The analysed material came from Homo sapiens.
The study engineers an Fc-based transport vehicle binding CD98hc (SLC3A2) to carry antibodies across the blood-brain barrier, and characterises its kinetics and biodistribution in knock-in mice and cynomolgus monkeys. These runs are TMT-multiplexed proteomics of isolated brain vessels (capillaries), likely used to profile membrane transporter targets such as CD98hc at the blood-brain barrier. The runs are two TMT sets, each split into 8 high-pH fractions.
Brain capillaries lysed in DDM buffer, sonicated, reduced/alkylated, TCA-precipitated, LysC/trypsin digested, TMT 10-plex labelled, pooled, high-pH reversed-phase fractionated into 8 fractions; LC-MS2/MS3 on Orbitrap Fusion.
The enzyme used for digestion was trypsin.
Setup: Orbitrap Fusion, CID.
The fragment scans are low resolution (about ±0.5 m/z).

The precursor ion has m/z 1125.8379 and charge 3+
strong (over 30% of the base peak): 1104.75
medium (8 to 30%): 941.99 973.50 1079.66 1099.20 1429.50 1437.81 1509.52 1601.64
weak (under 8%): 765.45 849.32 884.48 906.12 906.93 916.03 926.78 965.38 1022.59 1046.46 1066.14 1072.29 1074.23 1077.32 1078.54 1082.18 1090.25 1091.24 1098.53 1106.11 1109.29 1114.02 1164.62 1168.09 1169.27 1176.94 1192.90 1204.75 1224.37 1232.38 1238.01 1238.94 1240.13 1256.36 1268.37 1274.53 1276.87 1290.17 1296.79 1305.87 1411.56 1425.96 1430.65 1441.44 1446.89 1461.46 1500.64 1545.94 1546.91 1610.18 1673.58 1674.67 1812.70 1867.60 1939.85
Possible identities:
  (tmt)-MTEEEVEM(ox)LVAGHEDSNGC(cam)IN(deam)YEAFVR (0.50)
  (tmt)-M(ox)TEEEVEMLVAGHEDSN(deam)GC(cam)INYEAFVR (0.20)
  (tmt)-M(ox)TEEEVEMLVAGHEDSNGC(cam)IN(deam)YEAFVR (0.05)
Fragment assignments (top candidate):
973.50	b15++
1601.64	b26++
916.03	b14++
1939.85	y17
1296.79	b21++
849.32	b5